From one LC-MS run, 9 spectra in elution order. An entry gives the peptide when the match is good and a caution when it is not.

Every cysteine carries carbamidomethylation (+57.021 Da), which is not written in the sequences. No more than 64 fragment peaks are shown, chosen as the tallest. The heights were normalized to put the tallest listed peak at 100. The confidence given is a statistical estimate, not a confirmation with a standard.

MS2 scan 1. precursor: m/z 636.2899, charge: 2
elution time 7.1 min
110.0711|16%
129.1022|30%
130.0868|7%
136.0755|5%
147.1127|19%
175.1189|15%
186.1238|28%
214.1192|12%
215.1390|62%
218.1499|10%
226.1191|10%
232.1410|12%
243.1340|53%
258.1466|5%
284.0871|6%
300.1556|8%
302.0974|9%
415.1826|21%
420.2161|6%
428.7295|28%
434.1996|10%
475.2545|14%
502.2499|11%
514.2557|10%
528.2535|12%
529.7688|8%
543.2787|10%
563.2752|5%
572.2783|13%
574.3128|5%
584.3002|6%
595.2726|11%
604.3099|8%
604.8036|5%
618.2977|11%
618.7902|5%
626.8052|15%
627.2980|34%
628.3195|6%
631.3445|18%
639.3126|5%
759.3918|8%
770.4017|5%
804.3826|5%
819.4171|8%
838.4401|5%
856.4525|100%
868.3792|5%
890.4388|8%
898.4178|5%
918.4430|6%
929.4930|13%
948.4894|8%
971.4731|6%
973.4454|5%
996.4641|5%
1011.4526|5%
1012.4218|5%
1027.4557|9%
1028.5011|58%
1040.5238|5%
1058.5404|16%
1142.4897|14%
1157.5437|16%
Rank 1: SEHDVEDAELK - 65%; alternatively none of these - 35%
Peak assignments:
110.0711  immonium H
129.1022  y1-H2O
130.0868  y1-NH3
147.1127  y1
528.2535  y9(2+)
627.2980  prec-H2O(2+)
918.4430  y8

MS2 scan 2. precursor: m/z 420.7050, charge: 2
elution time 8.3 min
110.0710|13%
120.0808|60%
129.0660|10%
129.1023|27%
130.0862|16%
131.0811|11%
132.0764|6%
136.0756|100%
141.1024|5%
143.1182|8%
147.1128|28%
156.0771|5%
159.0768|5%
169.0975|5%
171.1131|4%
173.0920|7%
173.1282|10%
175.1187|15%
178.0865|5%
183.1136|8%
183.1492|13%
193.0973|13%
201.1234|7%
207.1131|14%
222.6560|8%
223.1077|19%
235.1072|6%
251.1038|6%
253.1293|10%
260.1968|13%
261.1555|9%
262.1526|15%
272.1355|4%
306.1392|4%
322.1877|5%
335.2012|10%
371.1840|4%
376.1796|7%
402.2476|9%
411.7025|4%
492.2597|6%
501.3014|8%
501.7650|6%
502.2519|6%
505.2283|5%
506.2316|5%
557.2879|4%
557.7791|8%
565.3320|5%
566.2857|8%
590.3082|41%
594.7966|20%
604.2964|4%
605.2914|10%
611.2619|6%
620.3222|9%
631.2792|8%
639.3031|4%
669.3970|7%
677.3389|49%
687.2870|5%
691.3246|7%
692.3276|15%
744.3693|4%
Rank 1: YSGMINR - 40%; alternatively none of these - 60%
Peak assignments:
136.0756  immonium Y
175.1187  y1
223.1077  a2
251.1038  b2
272.1355  y2-NH3
402.2476  y3
411.7025  prec-H2O(2+)
590.3082  y5
677.3389  y6

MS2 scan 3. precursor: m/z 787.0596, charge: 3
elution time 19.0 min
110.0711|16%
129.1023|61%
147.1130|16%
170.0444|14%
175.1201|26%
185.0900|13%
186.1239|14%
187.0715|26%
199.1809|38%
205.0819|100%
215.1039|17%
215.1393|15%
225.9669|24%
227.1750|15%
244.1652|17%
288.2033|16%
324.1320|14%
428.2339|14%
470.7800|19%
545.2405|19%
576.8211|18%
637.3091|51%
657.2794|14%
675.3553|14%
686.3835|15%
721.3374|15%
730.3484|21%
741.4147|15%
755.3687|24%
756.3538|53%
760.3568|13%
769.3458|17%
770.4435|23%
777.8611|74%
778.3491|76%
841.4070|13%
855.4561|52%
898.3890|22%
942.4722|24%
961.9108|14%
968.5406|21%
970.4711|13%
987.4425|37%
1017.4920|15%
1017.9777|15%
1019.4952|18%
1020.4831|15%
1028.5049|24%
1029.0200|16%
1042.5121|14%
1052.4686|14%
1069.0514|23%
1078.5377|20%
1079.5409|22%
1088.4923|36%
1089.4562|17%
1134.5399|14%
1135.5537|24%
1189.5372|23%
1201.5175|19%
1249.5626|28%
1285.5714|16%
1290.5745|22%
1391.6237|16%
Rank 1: unassigned

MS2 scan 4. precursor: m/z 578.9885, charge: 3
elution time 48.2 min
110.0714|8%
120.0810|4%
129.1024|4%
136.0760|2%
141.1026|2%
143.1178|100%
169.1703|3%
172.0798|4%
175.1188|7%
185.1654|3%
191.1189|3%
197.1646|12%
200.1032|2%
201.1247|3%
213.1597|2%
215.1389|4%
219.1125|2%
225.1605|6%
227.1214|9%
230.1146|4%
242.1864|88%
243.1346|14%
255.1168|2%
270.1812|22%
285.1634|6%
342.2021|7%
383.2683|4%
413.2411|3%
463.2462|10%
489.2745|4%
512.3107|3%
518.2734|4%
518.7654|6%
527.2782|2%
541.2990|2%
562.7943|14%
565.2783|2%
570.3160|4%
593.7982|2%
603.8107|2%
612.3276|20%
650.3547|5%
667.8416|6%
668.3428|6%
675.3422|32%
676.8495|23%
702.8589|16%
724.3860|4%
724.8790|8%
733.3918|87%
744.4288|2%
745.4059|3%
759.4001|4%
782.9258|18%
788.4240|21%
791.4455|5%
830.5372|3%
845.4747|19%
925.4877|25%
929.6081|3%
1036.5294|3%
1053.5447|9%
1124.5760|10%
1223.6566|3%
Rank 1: none found

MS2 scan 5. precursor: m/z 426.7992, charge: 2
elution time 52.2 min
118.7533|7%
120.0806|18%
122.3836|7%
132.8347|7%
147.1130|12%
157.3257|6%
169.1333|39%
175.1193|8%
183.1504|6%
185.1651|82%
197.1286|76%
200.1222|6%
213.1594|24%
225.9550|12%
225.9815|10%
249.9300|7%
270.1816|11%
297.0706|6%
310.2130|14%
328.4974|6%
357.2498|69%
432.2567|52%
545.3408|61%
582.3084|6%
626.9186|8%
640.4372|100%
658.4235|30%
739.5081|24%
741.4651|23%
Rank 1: IVLVLAPK - 45%; alternatively none of these - 55%
Peak assignments:
147.1130  y1
185.1651  a2
213.1594  b2
640.4372  y6
739.5081  y7

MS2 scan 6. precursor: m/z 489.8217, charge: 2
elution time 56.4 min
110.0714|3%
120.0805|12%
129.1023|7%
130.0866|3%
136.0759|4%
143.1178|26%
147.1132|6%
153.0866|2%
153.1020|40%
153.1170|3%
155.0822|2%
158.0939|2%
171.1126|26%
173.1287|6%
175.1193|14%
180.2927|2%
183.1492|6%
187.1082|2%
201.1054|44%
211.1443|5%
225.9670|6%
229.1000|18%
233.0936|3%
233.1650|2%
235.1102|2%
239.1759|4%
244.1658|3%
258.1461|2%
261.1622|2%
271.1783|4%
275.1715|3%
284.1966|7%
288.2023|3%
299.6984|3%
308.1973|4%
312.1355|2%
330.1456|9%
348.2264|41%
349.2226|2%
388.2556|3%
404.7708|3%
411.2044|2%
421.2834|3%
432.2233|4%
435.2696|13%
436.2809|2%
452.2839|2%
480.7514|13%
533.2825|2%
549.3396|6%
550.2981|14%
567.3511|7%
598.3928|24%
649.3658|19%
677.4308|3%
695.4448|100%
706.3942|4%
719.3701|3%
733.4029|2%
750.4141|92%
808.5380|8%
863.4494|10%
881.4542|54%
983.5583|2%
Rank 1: GLLPPLLQK - 90%
Peak assignments:
129.1023  y1-H2O
130.0866  y1-NH3
143.1178  a2
147.1132  y1
153.1020  b2-H2O
171.1126  b2
183.1492  internal-LP-CO
211.1443  internal-LP
258.1461  y2-NH3
275.1715  y2
284.1966  b3
299.6984  y5(2+)
308.1973  internal-LPP
348.2264  y6(2+)
388.2556  y3
404.7708  y7(2+)
421.2834  internal-LLPP
452.2839  internal-PLLQ
549.3396  internal-PPLLQ
598.3928  y5
695.4448  y6
808.5380  y7

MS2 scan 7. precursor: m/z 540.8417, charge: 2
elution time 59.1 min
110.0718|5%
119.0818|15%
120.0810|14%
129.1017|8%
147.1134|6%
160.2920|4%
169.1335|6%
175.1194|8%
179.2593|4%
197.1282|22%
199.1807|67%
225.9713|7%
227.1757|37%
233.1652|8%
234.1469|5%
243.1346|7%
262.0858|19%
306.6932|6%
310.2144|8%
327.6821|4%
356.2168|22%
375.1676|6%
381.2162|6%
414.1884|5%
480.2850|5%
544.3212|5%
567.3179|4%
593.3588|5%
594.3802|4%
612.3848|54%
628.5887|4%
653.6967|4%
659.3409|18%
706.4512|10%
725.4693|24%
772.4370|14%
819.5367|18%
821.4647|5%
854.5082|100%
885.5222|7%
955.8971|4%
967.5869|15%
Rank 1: IIELPNIIR - 85%; alternatively none of these - 15%
Peak assignments:
175.1194  y1
199.1807  a2
227.1757  b2
243.1346  internal-IE
306.6932  y5(2+)
356.2168  b3
612.3848  y5
725.4693  y6
854.5082  y7
967.5869  y8

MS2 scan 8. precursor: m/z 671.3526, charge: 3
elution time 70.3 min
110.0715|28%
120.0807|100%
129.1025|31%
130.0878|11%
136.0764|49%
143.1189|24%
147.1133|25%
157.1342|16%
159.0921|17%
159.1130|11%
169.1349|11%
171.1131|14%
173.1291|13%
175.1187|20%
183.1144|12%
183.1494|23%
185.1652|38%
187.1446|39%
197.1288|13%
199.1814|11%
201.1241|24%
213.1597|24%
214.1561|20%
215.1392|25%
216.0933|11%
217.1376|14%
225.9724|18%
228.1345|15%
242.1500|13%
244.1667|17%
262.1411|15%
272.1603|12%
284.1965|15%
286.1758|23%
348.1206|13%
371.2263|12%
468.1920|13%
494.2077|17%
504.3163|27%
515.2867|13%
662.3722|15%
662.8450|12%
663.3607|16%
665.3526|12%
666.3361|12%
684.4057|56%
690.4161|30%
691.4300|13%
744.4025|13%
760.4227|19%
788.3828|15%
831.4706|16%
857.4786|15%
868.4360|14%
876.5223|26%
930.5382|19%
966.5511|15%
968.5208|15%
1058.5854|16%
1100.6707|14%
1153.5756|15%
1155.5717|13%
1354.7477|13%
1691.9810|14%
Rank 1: IVAEM[Oxidation]VENSFSVSVPIFK - 85%; alternatively none of these - 15%
Peak assignments:
120.0807  immonium F
129.1025  y1-H2O
130.0878  y1-NH3
147.1133  y1
185.1652  a2
213.1597  b2
284.1965  b3
286.1758  internal-VSV
348.1206  internal-AEM[Oxidation]
504.3163  y4
665.3526  prec-H2O(3+)
690.4161  y6
788.3828  b7
876.5223  y8

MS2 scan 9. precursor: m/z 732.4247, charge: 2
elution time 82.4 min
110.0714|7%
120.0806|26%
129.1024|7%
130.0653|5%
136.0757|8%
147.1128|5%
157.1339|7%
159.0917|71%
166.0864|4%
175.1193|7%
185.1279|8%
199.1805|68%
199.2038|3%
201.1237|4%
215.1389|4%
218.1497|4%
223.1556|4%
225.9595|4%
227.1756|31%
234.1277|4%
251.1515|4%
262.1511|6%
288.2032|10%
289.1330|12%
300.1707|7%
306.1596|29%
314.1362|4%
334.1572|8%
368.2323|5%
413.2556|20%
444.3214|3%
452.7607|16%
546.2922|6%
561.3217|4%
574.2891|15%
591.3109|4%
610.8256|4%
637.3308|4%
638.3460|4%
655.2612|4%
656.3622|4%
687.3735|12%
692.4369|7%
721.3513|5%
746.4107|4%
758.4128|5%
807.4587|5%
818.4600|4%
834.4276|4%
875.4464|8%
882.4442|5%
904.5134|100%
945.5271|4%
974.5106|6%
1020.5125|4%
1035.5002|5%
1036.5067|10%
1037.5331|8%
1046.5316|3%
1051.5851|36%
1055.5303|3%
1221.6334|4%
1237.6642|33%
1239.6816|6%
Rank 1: no confident match

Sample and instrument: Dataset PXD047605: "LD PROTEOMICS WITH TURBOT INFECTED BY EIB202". Source organism: Scophthalmus maximus. Liver homogenised in sucrose buffer, lipid droplets purified by ultracentrifugation and washing, proteins extracted; 4D label-free LC-MS/MS on Q Exactive HF. Sample conditions: material: liver lipid droplets; time: 48 hours post-injection; treatment: PBS injection (control). Digested with trypsin. The fragmentation method was HCD, and the measurements were made on Q Exactive HF.